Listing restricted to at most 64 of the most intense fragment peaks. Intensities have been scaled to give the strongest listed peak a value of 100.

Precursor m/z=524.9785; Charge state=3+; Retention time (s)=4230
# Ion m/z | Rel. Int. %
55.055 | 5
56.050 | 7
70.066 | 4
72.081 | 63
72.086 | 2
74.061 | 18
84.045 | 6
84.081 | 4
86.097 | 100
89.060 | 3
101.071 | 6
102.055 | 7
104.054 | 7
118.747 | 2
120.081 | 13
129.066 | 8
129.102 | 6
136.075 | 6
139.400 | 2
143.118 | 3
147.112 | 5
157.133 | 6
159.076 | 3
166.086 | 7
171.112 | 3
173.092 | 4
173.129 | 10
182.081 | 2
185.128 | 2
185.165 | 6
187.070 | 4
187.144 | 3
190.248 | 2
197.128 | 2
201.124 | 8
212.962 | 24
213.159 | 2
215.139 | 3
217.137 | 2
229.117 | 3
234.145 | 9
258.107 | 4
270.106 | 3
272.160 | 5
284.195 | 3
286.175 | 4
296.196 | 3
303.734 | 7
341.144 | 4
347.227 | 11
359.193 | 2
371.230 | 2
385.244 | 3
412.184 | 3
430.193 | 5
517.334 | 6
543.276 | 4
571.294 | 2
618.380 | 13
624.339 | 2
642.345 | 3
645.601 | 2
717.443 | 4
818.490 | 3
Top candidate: AGETALVLTVTGILSK
Probability correct: 0.99
Modifications: none
Theoretical neutral mass: 1571.9134 Da
Error: +0.2 ppm
Explained intensity: 78%
Cleavages seen: 12 of 15
Residues the ladder does not order: A1-G2, T4-A5, G12-I13
Annotated peaks: {"imm(L/I)": 86.097, "imm(V)": 72.081, "y(1)²⁺": 74.061, "y(6)": 618.380, "y(3)": 347.227, "int(TV-CO)": 173.129, "y(2)": 234.145, "b(2)": 129.066, "int(TV)": 201.124, "imm(E)": 102.055, "a(2)": 101.071, "y(5)": 517.334, "int(LV-CO)": 185.165, "imm(E-H2O)": 84.045, "y(1)-H2O": 129.102, "int(AL-CO)": 157.133, "int(TGI)": 272.160, "b(5)": 430.193, "y(1)": 147.112, "int(TA)": 173.092, "b(6)": 543.276, "y(7)": 717.443, "int(TAL)": 286.175, "b(3)": 258.107, "b(4)-H2O": 341.144, "imm(K-NH3)": 84.081, "int(GE)": 187.070, "int(TALV)": 385.244, "int(GI-CO)": 143.118, "int(GI)": 171.112, "b(5)-H2O": 412.184, "int(LT)": 215.139, "int(TG)": 159.076, "b(7)": 642.345, "int(LT-CO)": 187.144, "int(ALV)": 284.195, "y(8)": 818.490, "int(LT-H2O)": 197.128, "int(LV)": 213.159, "int(AL)": 185.128, "int(TVTG)": 359.193, "int(VTGI)": 371.230, "b(7)-H2O": 624.339}

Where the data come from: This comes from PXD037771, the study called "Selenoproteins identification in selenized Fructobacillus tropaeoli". Sample from Fructobacillus tropaeoli. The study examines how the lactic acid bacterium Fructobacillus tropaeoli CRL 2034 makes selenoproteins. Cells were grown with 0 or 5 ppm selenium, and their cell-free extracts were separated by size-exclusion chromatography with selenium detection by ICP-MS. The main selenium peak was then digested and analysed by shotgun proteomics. Recorded for this sample: strain: CRL 2034; material: cell-free extract; medium: MRSf; time: 24 h growth; extract: size-exclusion chromatography selenium peak fraction, trypsin digest. Proteins were subjected to digestion with trypsin. Acquisition: HCD on Q Exactive HF.